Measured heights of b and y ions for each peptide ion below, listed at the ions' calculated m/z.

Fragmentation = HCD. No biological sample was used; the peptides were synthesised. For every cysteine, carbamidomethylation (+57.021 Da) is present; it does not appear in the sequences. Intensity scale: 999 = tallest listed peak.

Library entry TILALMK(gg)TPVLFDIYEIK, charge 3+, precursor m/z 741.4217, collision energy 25
```text
147.113:50 "y1"
215.139:999 "b2"
260.197:90 "y2"
328.223:390 "b3"
389.239:60 "y3"
399.260:350 "b4"
464.245:60 "y7(2+)"
493.789:10 "b8(2+)"
512.344:170 "b5"
520.787:50 "y8(2+)"
542.315:20 "b9(2+)"
552.303:130 "y4"
570.321:30 "y9(2+)"
591.849:30 "b10(2+)"
618.847:360 "y10(2+)"
643.385:80 "b6"
648.391:20 "b11(2+)"
665.387:130 "y5"
669.371:150 "y11(2+)"
779.439:20 "b13(2+)"
780.414:290 "y6"
790.440:300 "y12(2+)"
855.960:529 "y13(2+)"
885.523:90 "b7"
912.502:430 "y14(2+)"
927.482:569 "y7"
948.021:500 "y15(2+)"
986.570:110 "b8"
1004.563:919 "y16(2+)"
1040.566:440 "y8"
1139.635:70 "y9"
1182.692:60 "b10"
1236.688:699 "y10"
1295.776:30 "b11"
1337.735:260 "y11"
1579.873:30 "y12"
```

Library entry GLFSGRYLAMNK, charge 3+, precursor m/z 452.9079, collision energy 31
```text
147.113:180 "y1"
171.113:230 "b2"
261.156:240 "y2"
318.181:20 "b3"
392.196:70 "y3"
463.233:100 "y4"
476.755:150 "y8(2+)"
520.271:679 "y9(2+)"
593.805:999 "y10(2+)"
739.381:20 "y6"
781.399:10 "b7"
952.503:20 "y8"
1039.535:30 "y9"
```

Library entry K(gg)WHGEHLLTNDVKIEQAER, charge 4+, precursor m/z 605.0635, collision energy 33
```text
175.119:150 "y1"
304.162:40 "y2"
375.199:130 "y3"
429.224:110 "b2"
437.243:230 "y7(2+)"
445.207:290 "b6(2+)"
486.777:340 "y8(2+)"
501.749:270 "b7(2+)"
503.257:310 "y4"
544.291:100 "y9(2+)"
558.291:160 "b8(2+)"
566.283:70 "b3"
601.312:90 "y10(2+)"
617.990:50 "y16(3+)"
632.300:789 "y5"
651.836:370 "y11(2+)"
663.676:200 "y17(3+)"
665.836:40 "b10(2+)"
708.378:350 "y12(2+)"
723.350:519 "b11(2+)"
725.703:40 "y18(3+)"
745.384:999 "y6"
752.347:100 "b5"
764.920:160 "y13(2+)"
772.884:110 "b12(2+)"
873.479:390 "y7"
889.406:250 "b6"
926.482:50 "y16(2+)"
972.547:90 "y8"
1002.490:110 "b7"
1087.574:40 "y9"
1115.574:50 "b8"
1201.617:40 "y10"
```

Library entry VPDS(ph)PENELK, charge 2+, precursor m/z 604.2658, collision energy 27
```text
147.113:100 "y1"
197.128:20 "b2"
260.197:100 "y2"
312.155:30 "b3"
365.193:20 "y6(2+)"
479.154:20 "b4"
503.282:30 "y4"
554.732:999 "y9(2+)"
729.378:150 "y6"
819.292:20 "b7"
896.376:30 "y7"
948.335:40 "b8"
1011.403:70 "y8"
1061.419:20 "b9"
1108.456:60 "y9"
```

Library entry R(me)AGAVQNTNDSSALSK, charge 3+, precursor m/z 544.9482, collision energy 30
```text
147.113:60 "y1"
234.145:220 "y2"
235.148:70 "b5(2+)"
299.183:80 "b3"
347.229:100 "y3"
356.198:60 "b7(2+)"
370.220:649 "b4"
406.722:110 "b8(2+)"
418.266:70 "y4"
461.727:20 "y9(2+)"
469.288:999 "b5"
505.298:130 "y5"
564.773:40 "b11(2+)"
592.330:230 "y6"
597.347:569 "b6"
707.357:330 "y7"
711.390:280 "b7"
812.437:30 "b8"
821.400:450 "y8"
922.448:160 "y9"
1036.491:210 "y10"
```

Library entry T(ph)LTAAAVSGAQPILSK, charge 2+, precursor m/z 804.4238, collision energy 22
```text
147.113:130 "y1"
234.145:210 "y2"
295.105:90 "b2"
347.229:180 "y3"
396.153:140 "b3"
467.190:80 "b4"
538.227:240 "b5"
557.366:519 "y5"
609.264:100 "b6"
657.375:150 "y14(2+)"
685.424:160 "y6"
708.333:140 "b7"
756.461:140 "y7"
813.483:569 "y8"
900.515:999 "y9"
999.583:699 "y10"
1051.482:100 "b11"
1070.620:729 "y11"
1141.658:300 "y12"
1212.695:270 "y13"
1374.703:60 "b14"
```